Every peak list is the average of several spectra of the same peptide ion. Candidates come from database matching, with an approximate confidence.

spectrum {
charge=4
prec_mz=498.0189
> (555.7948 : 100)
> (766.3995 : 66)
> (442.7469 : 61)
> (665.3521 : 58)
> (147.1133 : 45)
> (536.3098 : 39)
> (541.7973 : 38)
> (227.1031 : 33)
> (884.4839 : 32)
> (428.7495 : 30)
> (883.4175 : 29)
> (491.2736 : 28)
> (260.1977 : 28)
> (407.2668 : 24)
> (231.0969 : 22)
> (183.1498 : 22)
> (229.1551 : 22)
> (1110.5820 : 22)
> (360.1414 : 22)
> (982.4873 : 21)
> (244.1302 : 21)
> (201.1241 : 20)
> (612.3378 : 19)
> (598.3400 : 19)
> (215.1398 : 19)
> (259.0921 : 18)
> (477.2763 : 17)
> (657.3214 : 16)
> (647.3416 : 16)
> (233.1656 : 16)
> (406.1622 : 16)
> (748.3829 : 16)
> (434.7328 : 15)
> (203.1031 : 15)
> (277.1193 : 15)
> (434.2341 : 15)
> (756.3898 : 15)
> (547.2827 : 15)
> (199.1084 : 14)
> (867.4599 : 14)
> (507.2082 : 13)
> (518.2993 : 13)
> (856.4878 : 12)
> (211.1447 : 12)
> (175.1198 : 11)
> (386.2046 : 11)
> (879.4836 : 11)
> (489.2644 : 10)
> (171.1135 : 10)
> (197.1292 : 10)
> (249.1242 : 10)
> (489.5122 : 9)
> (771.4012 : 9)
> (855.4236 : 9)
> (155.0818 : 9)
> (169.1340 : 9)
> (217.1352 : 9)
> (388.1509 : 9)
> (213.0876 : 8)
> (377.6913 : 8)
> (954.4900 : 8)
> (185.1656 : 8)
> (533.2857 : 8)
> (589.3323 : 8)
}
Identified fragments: 147.1133 y1; 197.1292 int LT-H2O; 199.1084 int PE-CO; 203.1031 int TE-CO; 211.1447 b2-NH3; 213.0876 int TE-H2O; 215.1398 int LT; 227.1031 int PE; 231.0969 int TE; 249.1242 int EF-CO; 259.0921 int EE; 260.1977 y2; 277.1193 int EF; 360.1414 int TEE; 377.6913 b6-NH3^2; 386.2046 b6^2; 388.1509 int EEF-H2O; 406.1622 int EEF; 407.2668 y3; 434.2341 b7-NH3^2; 434.7328 b7-NH3^2 13C; 442.7469 b7^2; 491.2736 b8^2; 507.2082 int TEEF; 518.2993 y4-H2O; 536.3098 y4; 547.2827 b9-NH3^2; 555.7948 b9^2; 612.3378 b10^2; 647.3416 y5-H2O; 665.3521 y5; 748.3829 y6-H2O; 766.3995 y6; 771.4012 b6; 856.4878 a7; 867.4599 b7-NH3; 879.4836 y7; 884.4839 b7; 1110.5820 b9
Match: KVEERELPELTEEFIK - confident
Elemental formula: C89H145N21O30 | Cleavages seen: 10 of 15 | Residues the ladder does not order: K1-E6

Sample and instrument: organism=Escherichia coli. The spectra were recorded with HCD fragmentation.